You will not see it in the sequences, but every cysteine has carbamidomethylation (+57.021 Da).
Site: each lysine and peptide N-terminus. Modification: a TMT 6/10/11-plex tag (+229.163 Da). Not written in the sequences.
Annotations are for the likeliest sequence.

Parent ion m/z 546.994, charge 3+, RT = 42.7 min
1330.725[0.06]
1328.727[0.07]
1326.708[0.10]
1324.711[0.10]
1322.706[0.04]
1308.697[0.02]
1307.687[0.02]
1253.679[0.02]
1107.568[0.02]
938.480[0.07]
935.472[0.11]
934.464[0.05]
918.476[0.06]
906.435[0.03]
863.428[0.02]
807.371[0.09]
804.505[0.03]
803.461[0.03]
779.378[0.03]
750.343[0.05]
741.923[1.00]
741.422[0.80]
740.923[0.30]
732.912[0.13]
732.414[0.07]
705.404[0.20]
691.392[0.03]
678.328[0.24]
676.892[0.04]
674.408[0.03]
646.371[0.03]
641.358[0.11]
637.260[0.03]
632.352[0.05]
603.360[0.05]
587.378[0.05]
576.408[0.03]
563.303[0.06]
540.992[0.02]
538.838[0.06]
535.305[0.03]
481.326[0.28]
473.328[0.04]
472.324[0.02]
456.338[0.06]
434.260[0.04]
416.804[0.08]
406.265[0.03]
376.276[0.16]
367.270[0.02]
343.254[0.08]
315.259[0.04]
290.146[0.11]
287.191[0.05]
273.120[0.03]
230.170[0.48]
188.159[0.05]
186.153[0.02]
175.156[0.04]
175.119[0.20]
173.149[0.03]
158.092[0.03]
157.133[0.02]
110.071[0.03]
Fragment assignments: {"y1": 376.276, "y2++": 367.270, "y3++": 416.804, "y4++": 481.326, "y5++": 538.838, "y6++": 603.360, "y7++": 676.892, "b1": 287.191, "b2": 434.260, "b3": 563.303, "b4": 678.328, "b5": 807.371, "b6": 906.435, "b7++": 632.352, "y4-H2O++": 472.324, "a2": 406.265, "a3": 535.305, "a5": 779.378, "p-H2O+++": 540.992, "whole tag": 230.170}
Likeliest peptide: GFEDEVKK
ID confidence: secure
Alternatives: none in contention
Calculated mass: 1637.9597 Da
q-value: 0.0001
Neutral mass: 1637.960 Da
Stretches of unproven order: none

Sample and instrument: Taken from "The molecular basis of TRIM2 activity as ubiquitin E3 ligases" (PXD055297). The study covers Homo sapiens and Mus musculus. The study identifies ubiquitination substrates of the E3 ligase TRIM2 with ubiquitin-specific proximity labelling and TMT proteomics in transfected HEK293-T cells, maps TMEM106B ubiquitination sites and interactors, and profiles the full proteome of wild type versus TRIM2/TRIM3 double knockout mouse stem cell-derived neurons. Recorded for this sample: method: TMT isobaric labelling, high pH reversed-phase fractionation, nanoLC-MS/MS DDA; fraction: fraction 11. Cleavage enzyme: trypsin. How were the ions fragmented? By HCD.